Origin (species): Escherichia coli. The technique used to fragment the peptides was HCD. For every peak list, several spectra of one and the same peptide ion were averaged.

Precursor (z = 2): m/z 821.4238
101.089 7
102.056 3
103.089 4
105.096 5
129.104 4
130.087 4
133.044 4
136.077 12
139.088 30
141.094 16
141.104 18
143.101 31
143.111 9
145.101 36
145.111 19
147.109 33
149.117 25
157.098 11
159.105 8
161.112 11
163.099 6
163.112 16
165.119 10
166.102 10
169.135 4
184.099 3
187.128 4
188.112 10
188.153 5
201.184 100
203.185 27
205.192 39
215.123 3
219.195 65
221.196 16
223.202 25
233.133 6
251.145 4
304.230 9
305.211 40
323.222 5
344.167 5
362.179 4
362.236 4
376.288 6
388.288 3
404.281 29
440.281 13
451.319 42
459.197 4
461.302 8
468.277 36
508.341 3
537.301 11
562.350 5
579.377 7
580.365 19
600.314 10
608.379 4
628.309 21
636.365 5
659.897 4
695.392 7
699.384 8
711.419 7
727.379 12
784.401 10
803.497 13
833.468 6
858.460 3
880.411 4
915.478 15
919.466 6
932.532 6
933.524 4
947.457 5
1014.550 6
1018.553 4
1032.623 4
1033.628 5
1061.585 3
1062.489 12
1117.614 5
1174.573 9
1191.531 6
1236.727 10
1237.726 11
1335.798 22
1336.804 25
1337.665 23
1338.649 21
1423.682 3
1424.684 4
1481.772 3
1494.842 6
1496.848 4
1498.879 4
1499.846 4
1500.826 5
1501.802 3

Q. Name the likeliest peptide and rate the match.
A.
- (+304.21)-YC(+57.02)VGYDEK(+304.21) (confidence 0.99)

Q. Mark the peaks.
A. Imm-E at 102.06, Imm-C(cam) at 133.04, Imm-Y at 136.08, whole tag at 305.21, a1 at 440.28, y1 at 451.32, b1 at 468.28, y2-H2O at 562.35, y2 at 580.37, a2 at 600.31, b2 at 628.31, y3 at 695.39, a3 at 699.38, b3 at 727.38, b4 at 784.40, y4 at 858.46, y5 at 915.48, a5 at 919.47, b5 at 947.46, y6 at 1014.55, b6 at 1062.49, y7 at 1174.57, b7 at 1191.53

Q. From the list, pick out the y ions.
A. y1, y2, y3, y4, y5, y6 and y7.